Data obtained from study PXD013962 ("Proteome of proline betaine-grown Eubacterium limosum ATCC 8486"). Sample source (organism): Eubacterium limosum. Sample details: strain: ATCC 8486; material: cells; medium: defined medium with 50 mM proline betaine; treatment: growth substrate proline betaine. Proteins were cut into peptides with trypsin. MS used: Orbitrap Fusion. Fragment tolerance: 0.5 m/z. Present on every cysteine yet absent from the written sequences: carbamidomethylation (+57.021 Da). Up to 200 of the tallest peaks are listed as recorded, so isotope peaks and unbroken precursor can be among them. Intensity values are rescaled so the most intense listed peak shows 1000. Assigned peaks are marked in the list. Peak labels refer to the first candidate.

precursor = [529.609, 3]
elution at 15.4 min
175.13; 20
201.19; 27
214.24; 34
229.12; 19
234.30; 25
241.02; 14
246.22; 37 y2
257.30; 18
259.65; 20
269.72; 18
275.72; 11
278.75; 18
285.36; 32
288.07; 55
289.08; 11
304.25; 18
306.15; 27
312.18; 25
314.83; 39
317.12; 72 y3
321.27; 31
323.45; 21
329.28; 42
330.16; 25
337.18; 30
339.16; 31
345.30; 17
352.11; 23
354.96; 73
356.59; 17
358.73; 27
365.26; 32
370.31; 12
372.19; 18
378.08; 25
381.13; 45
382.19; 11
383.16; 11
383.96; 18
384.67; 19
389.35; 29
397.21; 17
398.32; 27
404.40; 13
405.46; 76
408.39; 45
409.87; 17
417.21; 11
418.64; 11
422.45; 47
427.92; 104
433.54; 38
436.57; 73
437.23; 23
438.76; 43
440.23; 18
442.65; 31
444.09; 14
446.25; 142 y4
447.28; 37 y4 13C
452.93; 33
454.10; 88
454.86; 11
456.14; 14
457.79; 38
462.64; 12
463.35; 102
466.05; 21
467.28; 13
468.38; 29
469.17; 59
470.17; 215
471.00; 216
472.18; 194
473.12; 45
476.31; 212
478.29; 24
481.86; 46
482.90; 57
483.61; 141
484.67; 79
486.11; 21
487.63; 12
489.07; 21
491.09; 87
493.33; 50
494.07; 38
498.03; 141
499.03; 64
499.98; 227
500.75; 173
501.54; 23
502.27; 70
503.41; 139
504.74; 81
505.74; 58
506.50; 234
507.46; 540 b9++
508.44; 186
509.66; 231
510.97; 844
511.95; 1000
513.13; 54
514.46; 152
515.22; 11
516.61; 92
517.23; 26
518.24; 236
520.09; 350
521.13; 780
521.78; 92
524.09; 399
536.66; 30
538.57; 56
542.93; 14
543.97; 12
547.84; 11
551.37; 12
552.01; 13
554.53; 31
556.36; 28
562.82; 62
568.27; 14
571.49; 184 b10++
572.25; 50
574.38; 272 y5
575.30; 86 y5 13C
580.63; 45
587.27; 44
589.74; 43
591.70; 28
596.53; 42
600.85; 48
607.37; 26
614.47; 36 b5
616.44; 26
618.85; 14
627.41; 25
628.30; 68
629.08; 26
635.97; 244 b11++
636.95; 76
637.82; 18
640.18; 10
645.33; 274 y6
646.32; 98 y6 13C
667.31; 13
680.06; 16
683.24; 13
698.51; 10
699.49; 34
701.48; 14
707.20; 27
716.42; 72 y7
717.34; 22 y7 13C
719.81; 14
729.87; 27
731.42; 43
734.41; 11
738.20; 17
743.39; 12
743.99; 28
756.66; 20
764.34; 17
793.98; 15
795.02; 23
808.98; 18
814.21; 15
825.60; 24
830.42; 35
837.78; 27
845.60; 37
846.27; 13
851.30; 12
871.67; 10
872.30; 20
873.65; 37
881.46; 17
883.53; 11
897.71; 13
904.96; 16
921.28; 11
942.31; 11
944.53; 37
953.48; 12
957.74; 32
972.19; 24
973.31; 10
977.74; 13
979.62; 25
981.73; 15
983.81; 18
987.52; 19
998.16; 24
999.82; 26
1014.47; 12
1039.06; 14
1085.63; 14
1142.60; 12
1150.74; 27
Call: KKVEEQEAAQEAAR
Confidence: almost certain
Mods: none
Calculated monoisotopic mass: 1585.8060 Da
Explained intensity: 16%
Cleavages seen: 7 of 13